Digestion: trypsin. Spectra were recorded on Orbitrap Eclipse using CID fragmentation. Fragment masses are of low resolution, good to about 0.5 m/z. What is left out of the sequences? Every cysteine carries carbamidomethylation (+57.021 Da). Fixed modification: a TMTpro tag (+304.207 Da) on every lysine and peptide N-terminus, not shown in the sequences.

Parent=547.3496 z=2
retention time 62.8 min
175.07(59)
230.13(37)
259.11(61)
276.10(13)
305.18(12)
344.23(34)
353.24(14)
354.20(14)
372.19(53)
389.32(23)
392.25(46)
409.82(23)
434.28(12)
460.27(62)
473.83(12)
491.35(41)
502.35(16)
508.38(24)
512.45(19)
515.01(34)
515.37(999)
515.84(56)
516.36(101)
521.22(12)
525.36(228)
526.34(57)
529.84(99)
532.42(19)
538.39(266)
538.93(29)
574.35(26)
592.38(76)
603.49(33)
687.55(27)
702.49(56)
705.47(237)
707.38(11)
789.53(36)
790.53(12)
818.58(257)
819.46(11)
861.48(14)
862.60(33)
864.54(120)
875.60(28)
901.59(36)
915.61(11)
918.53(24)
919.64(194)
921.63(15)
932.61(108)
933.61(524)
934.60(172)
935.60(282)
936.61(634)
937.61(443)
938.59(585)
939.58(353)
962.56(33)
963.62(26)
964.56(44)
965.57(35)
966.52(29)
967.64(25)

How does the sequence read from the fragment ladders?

Neutral mass 1092.685 Da (precursor m/z 547.3496, 2+).

y ladder (C-terminus first), start = water + proton (19.018):
y1 175.07: +156.05 = R
y3 389.32: +214.25 = tentatively D + V, or L/I + T, order unknown
y5 603.49: +214.17 = tentatively D + V, or L/I + T, order unknown
y6 702.49: +99.00 = V
From the final y ion to the full peptide (MH+): 391.20 = S with the terminal +304.21

b ladder (N-terminus first), start = proton (1.007):
b1 392.25: +391.24 = S with the terminal +304.21
b2 491.35: +99.10 = V
b3 592.38: +101.03 = T
b4 705.47: +113.09 = L/I
b5 818.58: +113.11 = L/I
b6 919.64: +101.06 = T
Gap between the last b ion and the whole peptide (MH+, less water): 156.04 = R

We match the spectrum to SVTLLTR, calculated mass 1092.683 Da. These steps cannot tell L from I.

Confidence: 99%
Peak assignments:
  175.07 y1
  259.11 y2-NH3
  372.19 y3-NH3
  389.32 y3
  392.25 b1
  491.35 b2
  538.39 parent-H2O(2+)
  574.35 b3-H2O
  592.38 b3
  603.49 y5
  687.55 b4-H2O
  702.49 y6
  705.47 b4
  818.58 b5
  819.46 b5 13C
  901.59 b6-H2O
  919.64 b6